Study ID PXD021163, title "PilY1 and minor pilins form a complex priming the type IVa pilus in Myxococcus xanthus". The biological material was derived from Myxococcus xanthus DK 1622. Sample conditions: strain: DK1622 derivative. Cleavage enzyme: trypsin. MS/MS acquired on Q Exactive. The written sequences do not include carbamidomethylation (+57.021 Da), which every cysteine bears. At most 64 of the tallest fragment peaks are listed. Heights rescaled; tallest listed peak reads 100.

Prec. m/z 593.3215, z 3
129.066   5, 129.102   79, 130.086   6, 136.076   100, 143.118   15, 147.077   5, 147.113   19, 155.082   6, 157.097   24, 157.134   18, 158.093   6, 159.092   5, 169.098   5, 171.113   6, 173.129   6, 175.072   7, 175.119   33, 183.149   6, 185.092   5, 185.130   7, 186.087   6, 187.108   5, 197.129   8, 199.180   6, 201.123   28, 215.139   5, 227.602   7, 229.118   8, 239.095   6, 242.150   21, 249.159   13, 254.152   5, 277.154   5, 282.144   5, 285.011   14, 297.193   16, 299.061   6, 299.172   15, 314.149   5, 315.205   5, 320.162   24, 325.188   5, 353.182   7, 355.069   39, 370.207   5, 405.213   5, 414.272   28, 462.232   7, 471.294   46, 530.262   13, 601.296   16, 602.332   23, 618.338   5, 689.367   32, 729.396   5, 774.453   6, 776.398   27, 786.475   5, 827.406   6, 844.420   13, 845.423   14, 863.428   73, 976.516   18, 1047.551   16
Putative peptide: GVYLQGIAISSSMGPGIK (99%)
Precursor mass error: -1.0 ppm | Cleavages seen: 11 of 17 | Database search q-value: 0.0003 | Source protein: Large ribosomal subunit protein uL1 (rplA, Q1D7U6) | Position in protein: 209-226 | Taxon: Myxococcus xanthus | Observed mass: 1776.943 Da
Peaks accounted for: 136.076 is immonium Y, 129.102 is a2, 863.428 is y9, 471.294 is y5, 689.367 is y7, 201.123 is int(IS), 414.272 is y4, 776.398 is y8, 157.097 is b2, 320.162 is b3, 602.332 is y6, 242.150 is int(LQ), 147.113 is y1, 976.516 is y10, 157.134 is int(IA-CO), 601.296 is b6-NH3, 1047.551 is y11, 143.118 is int(GI-CO), 299.172 is int(LQG), 845.423 is y9-H2O, 249.159 is int(YL-CO), 185.130 is int(IA), 175.072 is int(SS), 186.087 is int(QG), 155.082 is int(GP), 158.093 is int(QG-CO), 173.129 is int(IS-CO), 171.113 is int(GI), 130.086 is y1-NH3, 277.154 is int(YL), 325.188 is int(GPGI), 147.077 is int(SS-CO), 370.207 is int(QGIA), 405.213 is int(YLQ)